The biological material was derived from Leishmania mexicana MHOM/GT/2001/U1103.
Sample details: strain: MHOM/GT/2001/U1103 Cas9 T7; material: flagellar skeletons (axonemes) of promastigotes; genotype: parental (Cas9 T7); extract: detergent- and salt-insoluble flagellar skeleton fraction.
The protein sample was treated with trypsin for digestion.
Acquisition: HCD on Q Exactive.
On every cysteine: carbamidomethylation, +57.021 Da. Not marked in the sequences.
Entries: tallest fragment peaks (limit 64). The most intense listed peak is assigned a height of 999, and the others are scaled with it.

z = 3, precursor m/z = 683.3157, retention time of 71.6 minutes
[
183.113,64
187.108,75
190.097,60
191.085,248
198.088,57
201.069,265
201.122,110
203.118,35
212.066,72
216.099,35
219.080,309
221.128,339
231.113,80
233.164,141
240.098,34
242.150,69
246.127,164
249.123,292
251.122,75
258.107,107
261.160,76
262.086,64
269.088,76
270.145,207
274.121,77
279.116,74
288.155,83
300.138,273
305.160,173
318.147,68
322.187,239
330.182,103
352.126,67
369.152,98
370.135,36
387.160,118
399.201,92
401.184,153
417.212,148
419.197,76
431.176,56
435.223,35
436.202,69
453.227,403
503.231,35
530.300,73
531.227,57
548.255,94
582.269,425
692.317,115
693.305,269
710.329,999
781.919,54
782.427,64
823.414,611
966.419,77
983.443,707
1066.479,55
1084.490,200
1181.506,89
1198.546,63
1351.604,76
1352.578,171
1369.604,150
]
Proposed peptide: MSVTFIGNNTCIQEMFR (high, 99%)
Chemical formula: C87H138N24O27S3 | Calculated mass: 2046.9325 Da | Mass error: -3.5 ppm | Bonds covered: 11 of 16 | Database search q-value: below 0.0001 | Measured neutral mass: 2046.925 Da | Residues the ladder does not order: M1-S2, F5-I6, G7-N9, F16-R17
Fragment matches: y_5 = 710.329 | y_7 = 983.443 | y_6 = 823.414 | y_4 = 582.269 | y_3 = 453.227 | TF-28 internal = 221.128 | b_2 = 219.080 | TF internal = 249.123 | b_3-18 = 300.138 | y_5-17 = 693.305 | b_2-18 = 201.069 | a_2 = 191.085 | y_2 = 322.187 | SVT-18 internal = 270.145 | y_8 = 1084.490 | y_2-17 = 305.160 | y_11-17 = 1352.578 | CI-28 internal = 246.127 | b_4-18 = 401.184 | y_11 = 1369.604 | FI-28 internal = 233.164 | GNNT internal = 387.160 | y_5-18 = 692.317 | VT internal = 201.122 | QE internal = 258.107 | b_5-18 = 548.255 | IGNN internal = 399.201 | y_9-17 = 1181.506 | SVT internal = 288.155 | TF-18 internal = 231.113 | y_7-17 = 966.419 | CI internal = 274.121 | FI internal = 261.160 | b_4 = 419.197 | SV internal = 187.108 | MF-28 internal = 251.122 | MF internal = 279.116 | IQ internal = 242.150 | y_3-17 = 436.202 | b_3 = 318.147 | VT-18 internal = 183.113 | TC internal = 262.086 | NT-18 internal = 198.088 | y_8-18 = 1066.479 | SVTF internal = 435.223 | NT internal = 216.099 | TCIQ internal = 503.231 | QE-18 internal = 240.098